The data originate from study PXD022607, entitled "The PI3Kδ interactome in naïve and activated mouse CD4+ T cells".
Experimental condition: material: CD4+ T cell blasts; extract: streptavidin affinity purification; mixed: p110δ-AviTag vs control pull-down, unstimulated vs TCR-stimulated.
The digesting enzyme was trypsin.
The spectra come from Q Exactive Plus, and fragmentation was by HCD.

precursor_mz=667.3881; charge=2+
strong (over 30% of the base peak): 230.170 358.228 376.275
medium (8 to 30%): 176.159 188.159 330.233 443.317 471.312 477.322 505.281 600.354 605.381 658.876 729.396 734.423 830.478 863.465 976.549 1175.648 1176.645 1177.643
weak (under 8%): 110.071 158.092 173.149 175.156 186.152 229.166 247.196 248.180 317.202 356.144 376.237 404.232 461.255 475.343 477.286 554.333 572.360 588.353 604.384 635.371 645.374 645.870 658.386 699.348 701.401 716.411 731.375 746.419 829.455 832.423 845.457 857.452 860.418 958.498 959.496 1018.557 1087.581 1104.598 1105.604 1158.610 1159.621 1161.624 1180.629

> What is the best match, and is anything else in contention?
(+229.16)-QIEEQTK(+229.16)
Match probability: 0.95

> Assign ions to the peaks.
230.170 whole tag
330.233 a1
358.228 b1
376.275 y1
443.317 a2
471.312 b2
477.322 y2
572.360 a3
588.353 y3-NH3
600.354 b3
605.381 y3
658.386 parent-H2O^2
658.876 parent-NH3^2
701.401 a4
716.411 y4-H2O
729.396 b4
734.423 y4
829.455 a5
845.457 y5-H2O
857.452 b5
863.465 y5
958.498 b6
976.549 y6

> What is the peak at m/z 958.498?
m/z 958.498, ion b6, the first 6 residues (QIEEQT), charge 1+.